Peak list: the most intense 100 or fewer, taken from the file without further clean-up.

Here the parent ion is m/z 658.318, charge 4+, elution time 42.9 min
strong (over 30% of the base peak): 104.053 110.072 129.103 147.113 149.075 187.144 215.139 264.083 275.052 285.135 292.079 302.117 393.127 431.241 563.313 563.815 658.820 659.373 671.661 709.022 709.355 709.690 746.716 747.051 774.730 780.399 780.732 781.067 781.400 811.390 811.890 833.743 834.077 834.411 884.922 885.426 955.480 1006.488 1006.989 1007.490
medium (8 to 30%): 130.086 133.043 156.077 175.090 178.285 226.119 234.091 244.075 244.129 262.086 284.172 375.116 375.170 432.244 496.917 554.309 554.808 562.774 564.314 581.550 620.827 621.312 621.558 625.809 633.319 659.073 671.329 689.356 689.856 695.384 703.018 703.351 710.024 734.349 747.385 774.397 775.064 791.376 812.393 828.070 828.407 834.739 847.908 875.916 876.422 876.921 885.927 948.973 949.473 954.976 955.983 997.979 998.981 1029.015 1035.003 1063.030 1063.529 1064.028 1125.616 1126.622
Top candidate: MC(cam)TLIDKFDEHDGPVRGIDFHK
Confidence: 0.99
Modifications: carbamidomethylation on C2; Source protein: Coatomer subunit alpha (COPA, P53621); Location: 40-61; Precursor neutral mass: 2629.243 Da; Residues the ladder does not order: D9-E10, G13-D19
Fragment ions:
104.053,imm. M
110.072,imm. H
129.103,y1-H2O
130.086,y1-NH3
133.043,imm. C(cam)
147.113,y1
187.144,int. TL-CO
215.139,int. TL
234.091,int. C(cam)T-CO
244.075,int. C(cam)T-H2O
244.129,int. DK
262.086,int. C(cam)T
264.083,a2
284.172,y2
285.135,int. FH
292.079,b2
375.116,b3-H2O
375.170,int. C(cam)TL
393.127,b3
431.241,y3
432.244,y3 M+1
554.309,y10-H2O^2
554.808,y10-H2O^2 M+1
563.313,y10^2
563.815,y10^2 M+1
564.314,y10^2 M+2
620.827,y11^2
671.329,y17^3
671.661,y17^3 M+1
689.356,y12^2
689.856,y12^2 M+1
709.022,y18^3
709.355,y18^3 M+1
709.690,y18^3 M+2
710.024,y18^3 M+3
746.716,y19^3
747.051,y19^3 M+1
747.385,y19^3 M+2
780.399,y20^3
780.732,y20^3 M+1
781.067,y20^3 M+2
781.400,y20^3 M+3
811.390,y14^2
811.890,y14^2 M+1
812.393,y14^2 M+2
833.743,y21^3
834.077,y21^3 M+1
834.411,y21^3 M+2
834.739,y21^3 M+3
875.916,y15-H2O^2
876.422,y15-H2O^2 M+1
876.921,y15-H2O^2 M+2
884.922,y15^2
885.426,y15^2 M+1
885.927,y15^2 M+2
948.973,y16^2
949.473,y16^2 M+1
997.979,y17-NH3^2
1006.488,y17^2
1006.989,y17^2 M+1
1007.490,y17^2 M+2
1063.030,y18^2
1063.529,y18^2 M+1
1064.028,y18^2 M+2
1125.616,y10
1126.622,y10 M+1

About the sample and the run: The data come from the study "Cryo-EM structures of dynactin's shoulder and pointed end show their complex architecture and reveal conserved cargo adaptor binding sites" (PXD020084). Species sampled: Homo sapiens. Experimental condition: run type: fraction series; material: purified dynactin complex from brain; treatment: BS3 crosslinking; dose: 1.5 mM BS3; time: 2 hours crosslinking at 4 °C; extract: strong cation exchange crosslink enrichment; fraction: SCX fractions 24-27. The proteins had been digested by trypsin. The instrument was Orbitrap Fusion Lumos.